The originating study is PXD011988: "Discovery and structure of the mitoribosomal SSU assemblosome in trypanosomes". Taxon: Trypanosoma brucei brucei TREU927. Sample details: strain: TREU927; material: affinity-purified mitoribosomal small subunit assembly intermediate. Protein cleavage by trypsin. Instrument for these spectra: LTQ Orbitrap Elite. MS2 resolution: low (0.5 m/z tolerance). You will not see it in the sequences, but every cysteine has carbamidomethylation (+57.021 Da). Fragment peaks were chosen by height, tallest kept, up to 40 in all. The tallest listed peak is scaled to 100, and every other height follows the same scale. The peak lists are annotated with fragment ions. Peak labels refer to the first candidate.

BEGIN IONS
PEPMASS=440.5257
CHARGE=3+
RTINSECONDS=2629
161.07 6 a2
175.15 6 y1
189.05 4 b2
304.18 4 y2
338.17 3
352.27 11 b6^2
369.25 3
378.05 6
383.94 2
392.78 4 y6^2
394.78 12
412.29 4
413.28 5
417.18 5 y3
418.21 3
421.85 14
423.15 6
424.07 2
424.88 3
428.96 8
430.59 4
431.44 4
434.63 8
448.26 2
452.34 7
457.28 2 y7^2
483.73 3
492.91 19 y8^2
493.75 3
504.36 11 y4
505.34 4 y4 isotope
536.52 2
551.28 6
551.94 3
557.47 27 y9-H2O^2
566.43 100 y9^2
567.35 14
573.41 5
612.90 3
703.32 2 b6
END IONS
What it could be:
* GMFAEELSIER plus a calcium ion in place of two protons (+37.947 Da), site not determined, fairly high, 90%
Protein: Uncharacterized protein (Tb10.6k15.1920, Q38AB0); Organism: Trypanosoma brucei